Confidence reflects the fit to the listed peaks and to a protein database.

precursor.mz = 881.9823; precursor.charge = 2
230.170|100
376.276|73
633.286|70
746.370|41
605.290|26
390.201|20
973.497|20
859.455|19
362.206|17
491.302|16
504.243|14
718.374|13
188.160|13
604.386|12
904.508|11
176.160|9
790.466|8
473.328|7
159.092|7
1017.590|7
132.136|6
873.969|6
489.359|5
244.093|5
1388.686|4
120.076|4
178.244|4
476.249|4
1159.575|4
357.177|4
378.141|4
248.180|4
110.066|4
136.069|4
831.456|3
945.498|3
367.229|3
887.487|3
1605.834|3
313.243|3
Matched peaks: cleaved tag (230.170) | y1 (376.276) | b3 (633.286) | b4 (746.370) | a3 (605.290) | b1 (390.201) | b6 (973.497) | b5 (859.455) | a1 (362.206) | y2 (491.302) | b2 (504.243) | a4 (718.374) | y3 (604.386) | y5 (904.508) | y4 (790.466) | W immonium (159.092) | y6 (1017.590) | NE internal (244.093) | a2 (476.249) | b7 (1159.575) | NEI internal (357.177) | a5 (831.456) | a6 (945.498) | y5-NH3 (887.487)
Peptide call: [+229.1629]-C[+57.0215]NEIINWLDK[+229.1629] - near certain
Elemental formula: C73[13C]8H129N17[15N]2O22S; Calculated mass: 1761.9489 Da; Mass error: +0.6 ppm; Matched intensity: 86%; Bond coverage: 9 of 9; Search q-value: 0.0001; Organism: Homo sapiens; Precursor neutral mass: 1761.950 Da

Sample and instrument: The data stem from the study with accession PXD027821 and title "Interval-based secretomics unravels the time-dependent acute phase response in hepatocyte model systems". The sample material stems from Homo sapiens. Recorded for this sample: material: secretome (cell culture supernatant). Proteolytic enzyme: trypsin. Data were collected on Q Exactive.